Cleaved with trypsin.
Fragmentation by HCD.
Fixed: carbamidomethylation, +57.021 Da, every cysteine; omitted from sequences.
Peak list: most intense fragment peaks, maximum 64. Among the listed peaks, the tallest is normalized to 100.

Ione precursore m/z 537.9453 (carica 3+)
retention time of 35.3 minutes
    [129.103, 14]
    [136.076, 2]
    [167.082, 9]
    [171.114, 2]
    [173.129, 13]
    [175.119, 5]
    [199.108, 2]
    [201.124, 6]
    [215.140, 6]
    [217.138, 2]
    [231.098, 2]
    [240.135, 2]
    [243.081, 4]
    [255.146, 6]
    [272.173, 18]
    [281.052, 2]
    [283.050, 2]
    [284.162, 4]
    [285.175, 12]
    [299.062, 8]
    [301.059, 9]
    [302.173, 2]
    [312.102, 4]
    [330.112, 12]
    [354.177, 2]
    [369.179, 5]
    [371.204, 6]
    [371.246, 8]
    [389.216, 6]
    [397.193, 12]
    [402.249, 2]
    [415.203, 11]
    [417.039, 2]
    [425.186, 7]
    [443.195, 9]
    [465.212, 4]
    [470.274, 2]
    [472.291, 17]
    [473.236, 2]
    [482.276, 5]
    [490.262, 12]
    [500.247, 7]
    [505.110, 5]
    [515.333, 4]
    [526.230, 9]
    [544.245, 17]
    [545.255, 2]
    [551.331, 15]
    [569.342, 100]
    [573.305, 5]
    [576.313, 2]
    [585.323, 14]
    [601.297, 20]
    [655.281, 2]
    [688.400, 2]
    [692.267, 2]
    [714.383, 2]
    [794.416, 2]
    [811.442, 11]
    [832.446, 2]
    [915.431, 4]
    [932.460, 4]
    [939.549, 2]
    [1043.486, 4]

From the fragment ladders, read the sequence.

The uncharged mass of the precursor at m/z 537.9453 (3+) is 1610.814 Da.

The y-ion series, read from the C-terminus, with a start of 19.018 (water plus a proton):
y1 175.119: +156.101 = R
y2 272.173: +97.054 = P
y3 371.246: +99.073 = V
y4 472.291: +101.045 = T
y5 569.342: +97.051 = P
y(n) 811.442: +242.100 = a gap (could be N + Q, in either order)
y(n) 939.549: +128.107 = K
Delta mass, final y ion to intact peptide (MH+): 672.27 = a gap, left open

Beginning at a proton (1.007), read the b ions from the N-terminus:
b(n) 243.081: +242.074 = a gap, left open
b(n) 330.112: +87.031 = S
b(n) 443.195: +113.083 = L/I
b(n) 544.245: +101.050 = T
b(n) 915.431: +371.186 = a gap, left open
b(n) 1043.486: +128.055 = Q

From b 544.245, y 939.549 and the neutral mass: 129.03 = E
From b 915.431, y 811.442 and the neutral mass: 114.04 = a mass that would fit N, or G + G

Putting the steps together: <242.074>SLTEK<114.04>QPTVPR. This is not a full sequence. L stands for leucine or isoleucine, which have the same mass.

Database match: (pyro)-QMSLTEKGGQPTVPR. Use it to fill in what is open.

242.074: (pyro)-QM, 242.073 by calculation
114.04: GG, 114.043 by calculation
The whole peptide comes to 1610.809 Da, against 1610.814 measured.

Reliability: very high, 99%
Matched peaks: 171.114 = int PT-28 | 173.129 = int SL-28 | 175.119 = y1 | 199.108 = int PT | 201.124 = int SL | 215.140 = int LT | 231.098 = int TE | 243.081 = b2 | 255.146 = y2-17 | 272.173 = y2 | 284.162 = int SLT-18 | 285.175 = y5^2 | 302.173 = int SLT | 312.102 = b3-18 | 330.112 = b3 | 371.204 = int KGGQ | 371.246 = y3 | 415.203 = a4 | 425.186 = b4-18 | 443.195 = b4 | 470.274 = y9^2 | 472.291 = y4 | 526.230 = b5-18 | 544.245 = b5 | 551.331 = y5-18 | 569.342 = y5 | 576.313 = y11-18^2 | 585.323 = y11^2 | 655.281 = b6-18 | 794.416 = y8-17 | 811.442 = y8 | 915.431 = b9 | 939.549 = y9 | 1043.486 = b10